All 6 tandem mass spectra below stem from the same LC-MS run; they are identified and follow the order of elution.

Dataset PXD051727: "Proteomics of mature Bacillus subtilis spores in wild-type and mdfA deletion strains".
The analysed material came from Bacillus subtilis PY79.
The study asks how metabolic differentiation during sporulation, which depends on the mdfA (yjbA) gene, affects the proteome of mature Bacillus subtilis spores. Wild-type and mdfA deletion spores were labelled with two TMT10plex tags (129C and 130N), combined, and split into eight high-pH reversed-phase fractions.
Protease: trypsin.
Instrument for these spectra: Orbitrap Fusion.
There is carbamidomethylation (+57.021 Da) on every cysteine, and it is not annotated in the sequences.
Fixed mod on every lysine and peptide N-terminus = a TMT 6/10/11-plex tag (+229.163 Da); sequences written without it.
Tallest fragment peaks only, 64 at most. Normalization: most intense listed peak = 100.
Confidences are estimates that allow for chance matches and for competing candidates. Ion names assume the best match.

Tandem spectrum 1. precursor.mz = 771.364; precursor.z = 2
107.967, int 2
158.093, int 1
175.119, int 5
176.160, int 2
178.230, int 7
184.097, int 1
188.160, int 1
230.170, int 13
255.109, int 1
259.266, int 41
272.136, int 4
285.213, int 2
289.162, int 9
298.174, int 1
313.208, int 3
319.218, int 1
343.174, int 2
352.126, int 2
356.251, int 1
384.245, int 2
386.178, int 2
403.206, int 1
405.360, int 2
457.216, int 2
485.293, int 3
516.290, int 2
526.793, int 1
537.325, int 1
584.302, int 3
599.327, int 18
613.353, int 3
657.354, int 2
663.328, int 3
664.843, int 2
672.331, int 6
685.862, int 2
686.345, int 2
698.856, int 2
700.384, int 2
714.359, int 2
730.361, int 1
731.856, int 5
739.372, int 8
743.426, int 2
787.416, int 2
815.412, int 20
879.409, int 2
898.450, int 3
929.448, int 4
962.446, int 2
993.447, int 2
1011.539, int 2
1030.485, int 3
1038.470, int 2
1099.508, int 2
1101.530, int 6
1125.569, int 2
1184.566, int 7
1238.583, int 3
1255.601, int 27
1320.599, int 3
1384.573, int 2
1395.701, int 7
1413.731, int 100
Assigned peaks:
y1-NH3	158.093
y1	175.119
intact tag	230.170
y2-NH3	272.136
y2	289.162
b2-CH4SO	384.245
y3-NH3	386.178
y3	403.206
b3-CH4SO	485.293
y4	516.290
y5-CH4SO	599.327
b4-CH4SO	613.353
y5	663.328
b5-CH4SO	700.384
y6-CH4SO	714.359
parent-CH4SO^2	739.372
b6-CH4SO	815.412
b6	879.409
y8-CH4SO	929.448
b7-CH4SO	962.446
y8	993.447
y10-CH4SO	1101.530
Top candidate: M(+15.99)ATQSDM(+15.99)LNNR
Confidence: 90%
Not ruled out: none
Calculated mass: 1540.7177 Da
Share of listed intensity explained: 30%
Bonds covered: 6 of 10
Measured neutral mass: 1540.713 Da

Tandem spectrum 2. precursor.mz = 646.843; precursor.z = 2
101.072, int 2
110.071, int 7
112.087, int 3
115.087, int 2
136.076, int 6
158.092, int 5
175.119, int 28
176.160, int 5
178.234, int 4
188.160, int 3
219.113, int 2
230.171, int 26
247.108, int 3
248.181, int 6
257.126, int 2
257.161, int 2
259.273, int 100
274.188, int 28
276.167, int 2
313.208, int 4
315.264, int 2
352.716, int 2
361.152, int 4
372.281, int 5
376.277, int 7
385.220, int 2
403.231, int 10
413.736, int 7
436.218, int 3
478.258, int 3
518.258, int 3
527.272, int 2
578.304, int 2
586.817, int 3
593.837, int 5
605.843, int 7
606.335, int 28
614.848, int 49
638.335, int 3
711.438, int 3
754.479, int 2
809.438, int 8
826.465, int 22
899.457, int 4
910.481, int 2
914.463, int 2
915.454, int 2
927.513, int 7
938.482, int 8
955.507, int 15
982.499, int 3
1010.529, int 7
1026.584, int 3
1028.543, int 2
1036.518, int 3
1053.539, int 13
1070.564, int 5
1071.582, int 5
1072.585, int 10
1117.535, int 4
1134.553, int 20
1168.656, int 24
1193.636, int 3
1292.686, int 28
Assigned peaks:
imm. R-NH3	112.087
y1-NH3	158.092
y1	175.119
intact tag	230.171
y2-NH3	257.161
y2	274.188
y3-H2O	385.220
y3	403.231
y4	518.258
parent-CH4SO^2	614.848
parent-NH3^2	638.335
b4-CH4SO	711.438
b5-CH4SO	826.465
y7-NH3	899.457
b6-CH4SO	955.507
parent	1292.686
Top candidate: M(+15.99)IREDEVR
Confidence: 90%
Not ruled out: none
Calculated mass: 1291.6757 Da
Share of listed intensity explained: 39%
Bonds covered: 4 of 7
Measured neutral mass: 1291.671 Da

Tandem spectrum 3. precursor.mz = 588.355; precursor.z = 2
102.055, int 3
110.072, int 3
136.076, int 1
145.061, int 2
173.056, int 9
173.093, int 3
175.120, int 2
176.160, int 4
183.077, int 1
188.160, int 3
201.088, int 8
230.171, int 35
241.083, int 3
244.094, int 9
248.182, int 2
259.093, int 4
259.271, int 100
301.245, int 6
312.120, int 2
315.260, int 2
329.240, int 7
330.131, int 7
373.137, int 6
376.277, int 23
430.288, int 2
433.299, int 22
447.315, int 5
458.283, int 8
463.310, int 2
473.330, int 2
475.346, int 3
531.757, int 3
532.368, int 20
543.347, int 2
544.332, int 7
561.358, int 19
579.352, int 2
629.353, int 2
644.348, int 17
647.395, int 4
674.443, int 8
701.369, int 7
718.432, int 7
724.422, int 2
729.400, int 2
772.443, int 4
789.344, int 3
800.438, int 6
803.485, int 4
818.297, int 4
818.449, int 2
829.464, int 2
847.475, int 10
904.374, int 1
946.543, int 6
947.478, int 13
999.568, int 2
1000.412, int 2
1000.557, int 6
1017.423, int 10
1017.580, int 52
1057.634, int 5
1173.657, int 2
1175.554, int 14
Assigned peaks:
imm. E	102.055
intact tag	230.171
internal ADG	244.094
a1	301.245
b1	329.240
internal EADG	373.137
y1	376.277
a2	430.288
b2	458.283
y2	475.346
y3	532.368
parent-H2O^2	579.352
b4	644.348
y4	647.395
b5	701.369
y5	718.432
a6	772.443
b6	800.438
y6-H2O	829.464
y6	847.475
Top candidate: VEADGVK
Confidence: 99%
Not ruled out: none
Calculated mass: 1174.6963 Da
Share of listed intensity explained: 33%
Bonds covered: 6 of 6
Measured neutral mass: 1174.695 Da

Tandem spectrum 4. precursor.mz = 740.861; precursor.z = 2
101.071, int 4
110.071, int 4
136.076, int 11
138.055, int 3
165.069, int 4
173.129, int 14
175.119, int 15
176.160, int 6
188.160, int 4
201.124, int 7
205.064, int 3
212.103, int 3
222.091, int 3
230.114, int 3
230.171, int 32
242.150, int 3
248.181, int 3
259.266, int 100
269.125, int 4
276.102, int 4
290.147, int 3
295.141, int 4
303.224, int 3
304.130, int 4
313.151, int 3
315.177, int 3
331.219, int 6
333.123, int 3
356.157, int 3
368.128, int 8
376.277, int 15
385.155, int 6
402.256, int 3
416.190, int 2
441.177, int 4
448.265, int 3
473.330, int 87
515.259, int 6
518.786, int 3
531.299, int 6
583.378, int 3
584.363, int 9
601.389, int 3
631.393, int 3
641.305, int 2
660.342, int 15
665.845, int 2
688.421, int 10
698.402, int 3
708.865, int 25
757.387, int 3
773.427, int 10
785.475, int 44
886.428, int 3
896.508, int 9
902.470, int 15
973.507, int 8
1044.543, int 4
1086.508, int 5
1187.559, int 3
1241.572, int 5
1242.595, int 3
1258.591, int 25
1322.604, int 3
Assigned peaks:
y1	175.119
intact tag	230.171
y2	290.147
a1	303.224
b1	331.219
b2	402.256
y5-CH4SO	515.259
b3	531.299
b4	660.342
parent-CH4SO^2	708.865
y7-CH4SO	757.387
b5	773.427
y8-CH4SO	886.428
b6	902.470
b7	973.507
b8	1044.543
y10-CH4SO	1086.508
Top candidate: TAEELEAAM(+15.99)DR
Confidence: 90%
Not ruled out: none
Calculated mass: 1479.7078 Da
Share of listed intensity explained: 26%
Bonds covered: 10 of 10
Measured neutral mass: 1479.707 Da

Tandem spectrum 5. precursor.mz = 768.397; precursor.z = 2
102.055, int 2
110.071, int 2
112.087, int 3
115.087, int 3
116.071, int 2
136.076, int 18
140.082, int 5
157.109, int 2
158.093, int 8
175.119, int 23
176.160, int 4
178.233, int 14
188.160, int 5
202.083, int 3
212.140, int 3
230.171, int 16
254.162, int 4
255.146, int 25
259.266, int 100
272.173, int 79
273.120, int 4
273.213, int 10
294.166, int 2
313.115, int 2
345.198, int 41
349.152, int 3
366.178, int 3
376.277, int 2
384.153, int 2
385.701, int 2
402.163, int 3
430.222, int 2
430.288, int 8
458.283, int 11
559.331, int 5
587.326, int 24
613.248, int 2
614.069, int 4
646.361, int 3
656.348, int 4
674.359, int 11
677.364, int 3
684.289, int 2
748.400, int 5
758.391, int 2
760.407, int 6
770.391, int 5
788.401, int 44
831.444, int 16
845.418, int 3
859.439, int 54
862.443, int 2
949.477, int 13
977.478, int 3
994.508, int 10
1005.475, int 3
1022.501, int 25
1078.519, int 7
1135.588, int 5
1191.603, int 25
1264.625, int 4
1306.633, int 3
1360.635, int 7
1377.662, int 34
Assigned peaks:
imm. E	102.055
imm. R-NH3	112.087
imm. Y	136.076
y1-H2O	157.109
y1-NH3	158.093
y1	175.119
internal SN	202.083
intact tag	230.171
y2-H2O	254.162
y2-NH3	255.146
y2	272.173
internal SNA	273.120
b1	345.198
internal NAY	349.152
internal ESNA	402.163
a2	430.288
b2	458.283
a3	559.331
b3	587.326
a4	646.361
b4-H2O	656.348
b4	674.359
y5	677.364
y6	748.400
a5	760.407
b5-H2O	770.391
b5	788.401
a6	831.444
y7-NH3	845.418
b6	859.439
y7	862.443
y8	949.477
a7	994.508
b7-NH3	1005.475
b7	1022.501
y9	1078.519
b8	1135.588
y10	1191.603
b9	1264.625
Top candidate: DIESNAYLEPR
Confidence: 99%
Not ruled out: none
Calculated mass: 1534.7830 Da
Share of listed intensity explained: 70%
Bonds covered: 10 of 10
Measured neutral mass: 1534.779 Da

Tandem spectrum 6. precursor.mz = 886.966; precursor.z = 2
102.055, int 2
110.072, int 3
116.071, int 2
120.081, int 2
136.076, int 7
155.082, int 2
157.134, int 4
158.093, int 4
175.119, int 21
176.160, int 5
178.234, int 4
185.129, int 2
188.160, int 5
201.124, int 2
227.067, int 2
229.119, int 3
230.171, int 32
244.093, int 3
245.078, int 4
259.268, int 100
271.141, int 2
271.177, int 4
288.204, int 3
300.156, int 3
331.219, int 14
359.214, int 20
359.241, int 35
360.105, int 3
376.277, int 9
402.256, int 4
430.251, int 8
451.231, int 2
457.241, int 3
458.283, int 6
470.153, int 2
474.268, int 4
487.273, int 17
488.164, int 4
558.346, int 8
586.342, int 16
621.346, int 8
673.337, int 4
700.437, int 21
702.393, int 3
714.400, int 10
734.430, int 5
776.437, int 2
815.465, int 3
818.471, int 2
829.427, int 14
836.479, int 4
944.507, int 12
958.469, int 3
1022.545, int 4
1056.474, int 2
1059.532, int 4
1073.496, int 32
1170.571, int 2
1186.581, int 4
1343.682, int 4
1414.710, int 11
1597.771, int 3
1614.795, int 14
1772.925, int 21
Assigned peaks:
imm. E	102.055
internal AI-CO	157.134
y1-NH3	158.093
y1	175.119
internal AI	185.129
internal DI-CO	201.124
internal DE-H2O	227.067
internal DI	229.119
intact tag	230.171
internal QD	244.093
internal DE	245.078
y2-NH3	271.177
y2	288.204
internal LDA	300.156
a1	331.219
b1	359.214
y3	359.241
internal DED	360.105
a2	402.256
b2	430.251
y4-NH3	457.241
y4	474.268
b3	487.273
internal QDED	488.164
a4	558.346
b4	586.342
y6	700.437
b5	714.400
y7	815.465
b6	829.427
y8	944.507
b7	958.469
b8-NH3	1056.474
y9	1059.532
b8	1073.496
y10-NH3	1170.571
b9	1186.581
y12	1343.682
parent	1772.925
Top candidate: EAGVQDEDILDAIR
Confidence: 99%
Not ruled out: none
Calculated mass: 1771.9155 Da
Share of listed intensity explained: 63%
Bonds covered: 13 of 13
Measured neutral mass: 1771.917 Da